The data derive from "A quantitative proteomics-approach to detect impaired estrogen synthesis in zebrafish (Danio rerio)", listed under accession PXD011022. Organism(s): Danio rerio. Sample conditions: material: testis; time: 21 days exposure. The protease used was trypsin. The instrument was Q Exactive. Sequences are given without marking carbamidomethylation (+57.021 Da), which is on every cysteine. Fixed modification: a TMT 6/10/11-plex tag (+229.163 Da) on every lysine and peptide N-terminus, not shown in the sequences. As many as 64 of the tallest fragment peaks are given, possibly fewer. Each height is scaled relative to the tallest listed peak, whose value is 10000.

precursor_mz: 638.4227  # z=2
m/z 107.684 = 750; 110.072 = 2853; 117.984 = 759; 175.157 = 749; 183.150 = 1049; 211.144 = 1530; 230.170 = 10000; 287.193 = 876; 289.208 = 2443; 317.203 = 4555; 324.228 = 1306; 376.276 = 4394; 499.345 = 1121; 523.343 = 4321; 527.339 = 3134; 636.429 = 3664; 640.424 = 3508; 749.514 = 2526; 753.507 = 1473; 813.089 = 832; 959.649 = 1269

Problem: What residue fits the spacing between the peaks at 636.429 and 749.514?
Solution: It works out to 113.085, which fits leucine or isoleucine (L/I) (residue mass 113.084).

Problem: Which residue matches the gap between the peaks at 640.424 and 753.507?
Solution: The gap comes to 113.083. The residue that fits is leucine or isoleucine (L/I), residue mass 113.084.

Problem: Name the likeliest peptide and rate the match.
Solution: {"SPLIIFK": 0.99}

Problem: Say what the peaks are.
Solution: 183.150 is internal PL-CO | 211.144 is internal PL | 230.170 is tag ion | 289.208 is a1 | 317.203 is b1 | 324.228 is internal PLI | 376.276 is y1 | 499.345 is a3 | 523.343 is y2 | 527.339 is b3 | 636.429 is y3 | 640.424 is b4 | 749.514 is y4 | 753.507 is b5 | 959.649 is y6

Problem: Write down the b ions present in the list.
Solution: b1, b3, b4 and b5.